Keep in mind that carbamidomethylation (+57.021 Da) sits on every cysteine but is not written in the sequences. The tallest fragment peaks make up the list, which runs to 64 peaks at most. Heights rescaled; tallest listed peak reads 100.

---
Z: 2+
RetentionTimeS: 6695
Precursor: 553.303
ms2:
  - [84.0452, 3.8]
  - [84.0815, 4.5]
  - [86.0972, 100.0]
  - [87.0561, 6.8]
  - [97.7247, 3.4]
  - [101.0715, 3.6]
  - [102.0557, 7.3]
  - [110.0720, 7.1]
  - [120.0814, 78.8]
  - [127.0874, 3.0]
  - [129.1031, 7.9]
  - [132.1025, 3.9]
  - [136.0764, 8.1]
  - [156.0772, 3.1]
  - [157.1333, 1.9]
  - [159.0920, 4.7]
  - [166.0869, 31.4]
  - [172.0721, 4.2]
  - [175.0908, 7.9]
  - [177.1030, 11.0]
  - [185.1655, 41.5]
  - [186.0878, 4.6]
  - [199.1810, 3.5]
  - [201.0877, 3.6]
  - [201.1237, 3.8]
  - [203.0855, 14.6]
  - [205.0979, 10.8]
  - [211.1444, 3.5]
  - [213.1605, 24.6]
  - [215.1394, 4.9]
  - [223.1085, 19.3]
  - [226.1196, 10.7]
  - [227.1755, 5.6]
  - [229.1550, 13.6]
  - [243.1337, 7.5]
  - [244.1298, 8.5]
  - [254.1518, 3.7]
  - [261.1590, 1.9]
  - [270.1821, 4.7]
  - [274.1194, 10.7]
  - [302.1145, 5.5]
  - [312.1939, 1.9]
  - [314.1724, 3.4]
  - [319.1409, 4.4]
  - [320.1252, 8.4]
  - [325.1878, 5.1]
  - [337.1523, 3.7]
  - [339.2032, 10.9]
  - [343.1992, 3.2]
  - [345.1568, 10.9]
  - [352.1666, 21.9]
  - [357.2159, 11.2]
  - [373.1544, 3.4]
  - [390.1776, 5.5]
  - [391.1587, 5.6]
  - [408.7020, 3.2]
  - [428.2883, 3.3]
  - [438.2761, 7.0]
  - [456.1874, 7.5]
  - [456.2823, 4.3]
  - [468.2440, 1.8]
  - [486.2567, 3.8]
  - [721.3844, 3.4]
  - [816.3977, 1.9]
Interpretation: IVGSVLEANGF (prob. 99%)
Modifications: none
Cleavages seen: 7 of 10
Measured neutral mass: 1104.591 Da
Specificity: one end was not made by the enzyme
Order not fixed by the main ion series: I1-V2, L6-A8
Interpreted peaks: y1 = 166.0869; y2 = 223.1085; y3 = 337.1523; b2 = 213.1605; b3 = 270.1821; b4 = 357.2159; b5 = 456.2823; y2-H2O = 205.0979; y3-H2O = 319.1409; y3-NH3 = 320.1252; y4-H2O = 390.1776; y4-NH3 = 391.1587; b4-H2O = 339.2032; b5-H2O = 438.2761; a2 = 185.1655; a5 = 428.2883; int NG = 172.0721; int AN = 186.0878; int EA = 201.0877; int LE-CO = 215.1394; int VGS-H2O = 226.1196; int LE = 243.1337; int VGS = 244.1298; int LEA = 314.1724; int VGSV = 343.1992; imm(E-H2O) = 84.0452; imm(L/I) = 86.0972; imm(N) = 87.0561; imm(E) = 102.0557; imm(F) = 120.0814

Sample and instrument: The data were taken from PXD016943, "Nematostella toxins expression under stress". The sample analysed here came from Nematostella vectensis. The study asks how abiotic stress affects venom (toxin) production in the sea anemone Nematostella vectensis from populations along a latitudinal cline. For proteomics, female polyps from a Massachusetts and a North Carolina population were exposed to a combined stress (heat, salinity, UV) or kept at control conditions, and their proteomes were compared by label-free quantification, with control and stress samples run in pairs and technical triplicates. The sample: material: whole polyps (3 females pooled); strain: North Carolina population; treatment: control (20 °C, normal conditions). Enzyme used for proteolysis: trypsin. The instrument in this experiment was Q Exactive; ions were fragmented by HCD.